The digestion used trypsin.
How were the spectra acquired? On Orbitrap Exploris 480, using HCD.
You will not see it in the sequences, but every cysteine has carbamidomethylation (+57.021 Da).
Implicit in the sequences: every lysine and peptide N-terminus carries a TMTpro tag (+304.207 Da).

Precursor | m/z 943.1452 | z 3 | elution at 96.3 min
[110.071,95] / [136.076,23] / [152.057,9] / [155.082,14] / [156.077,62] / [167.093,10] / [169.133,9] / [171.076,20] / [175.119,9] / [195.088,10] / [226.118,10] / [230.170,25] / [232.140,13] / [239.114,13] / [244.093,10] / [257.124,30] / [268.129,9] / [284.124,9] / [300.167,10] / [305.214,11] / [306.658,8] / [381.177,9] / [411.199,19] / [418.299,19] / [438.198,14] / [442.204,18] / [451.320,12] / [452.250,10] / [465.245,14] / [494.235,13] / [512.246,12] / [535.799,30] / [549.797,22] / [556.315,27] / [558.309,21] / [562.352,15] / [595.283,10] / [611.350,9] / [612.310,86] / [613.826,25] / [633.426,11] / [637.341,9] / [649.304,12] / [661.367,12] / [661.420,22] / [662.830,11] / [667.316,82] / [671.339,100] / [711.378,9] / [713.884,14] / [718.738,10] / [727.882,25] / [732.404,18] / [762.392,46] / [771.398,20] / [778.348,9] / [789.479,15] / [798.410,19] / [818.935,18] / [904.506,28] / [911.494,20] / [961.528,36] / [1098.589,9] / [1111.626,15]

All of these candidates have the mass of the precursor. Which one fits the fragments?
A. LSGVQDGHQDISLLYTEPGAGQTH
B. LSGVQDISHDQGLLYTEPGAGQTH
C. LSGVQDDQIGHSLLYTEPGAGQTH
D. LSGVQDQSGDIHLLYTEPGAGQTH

A - LSGVQDGHQDISLLYTEPGAGQTH. Tally of matched b and y ions: 16 for A, 10 for B, 11 for C and 10 for D.

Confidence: 99%
Assigned peaks: b10²⁺ 671.339, imm H 110.071, y7 667.316, y1 156.077, b12-H2O²⁺ 762.392, b7 961.528, y2 257.124, b6 904.506, b11²⁺ 727.882, b9²⁺ 613.826, imm Y 136.076, b8²⁺ 549.797, b4 661.420, b12²⁺ 771.398, internal PGAGQ 411.199, b1 418.299, y4 442.204, b13-H2O²⁺ 818.935, b3 562.352, b5 789.479, internal PG 155.082, internal HQDI 494.235, y2-H2O 239.114, internal PGAGQT 512.246, y7-H2O 649.304, b10-NH3²⁺ 662.830, cleaved tag 305.214, a4 633.426, internal QD 244.093, internal GH 195.088, internal PGA 226.118, internal GH-CO 167.093, b8 1098.589, y8-H2O 778.348, internal EPG 284.124